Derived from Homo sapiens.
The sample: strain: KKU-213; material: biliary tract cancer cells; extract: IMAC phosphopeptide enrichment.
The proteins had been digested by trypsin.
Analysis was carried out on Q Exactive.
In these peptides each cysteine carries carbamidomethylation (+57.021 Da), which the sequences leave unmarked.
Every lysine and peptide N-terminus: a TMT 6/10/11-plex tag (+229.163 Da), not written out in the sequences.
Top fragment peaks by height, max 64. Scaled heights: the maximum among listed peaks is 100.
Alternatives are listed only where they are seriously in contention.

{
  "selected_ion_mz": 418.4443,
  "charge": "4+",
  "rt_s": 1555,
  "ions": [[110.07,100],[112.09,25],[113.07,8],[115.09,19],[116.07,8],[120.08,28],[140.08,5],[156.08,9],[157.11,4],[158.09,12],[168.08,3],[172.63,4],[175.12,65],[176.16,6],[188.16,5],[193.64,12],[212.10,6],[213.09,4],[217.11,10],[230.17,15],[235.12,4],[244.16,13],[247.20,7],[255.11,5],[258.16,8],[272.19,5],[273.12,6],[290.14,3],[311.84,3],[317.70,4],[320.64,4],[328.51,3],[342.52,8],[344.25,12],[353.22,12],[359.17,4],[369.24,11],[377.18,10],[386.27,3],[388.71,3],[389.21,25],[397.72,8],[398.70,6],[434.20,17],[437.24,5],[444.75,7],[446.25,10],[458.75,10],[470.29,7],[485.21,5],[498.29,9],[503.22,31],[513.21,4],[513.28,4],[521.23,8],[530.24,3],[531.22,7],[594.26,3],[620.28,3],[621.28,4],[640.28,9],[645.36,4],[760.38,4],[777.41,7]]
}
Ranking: {"REFDRHS(ph)GSDR": 0.98}
Calculated monoisotopic mass: 1669.7525 Da
Cleavages seen: 8 of 10
Protein: SERPINE1 mRNA-binding protein 1 (SERBP1, Q8NC51)
Residues: 191-201
Precursor neutral mass: 1669.748 Da
Assigned peaks: 175.12 (y1+), 290.14 (y2+), 377.18 (y3+), 434.20 (y4+), 386.27 (b1+), 193.64 (b1++), 258.16 (b2++), 777.41 (b4+), 389.21 (b4++), 311.84 (b5+++), 157.11 (y1-H2O+), 158.09 (y1-NH3+), 273.12 (y2-NH3+), 359.17 (y3-H2O+), 503.22 (y5-H3PO4+), 640.28 (y6-H3PO4+), 320.64 (y6-H3PO4++), 398.70 (y7-H3PO4++), 594.26 (y10-H3PO4++), 498.29 (b2-NH3+), 645.36 (b3-NH3+), 760.38 (b4-NH3+), 458.75 (b5-NH3++), 110.07 (H immonium), 112.09 (R-NH3 immonium), 120.08 (F immonium), 230.17 (cleaved tag)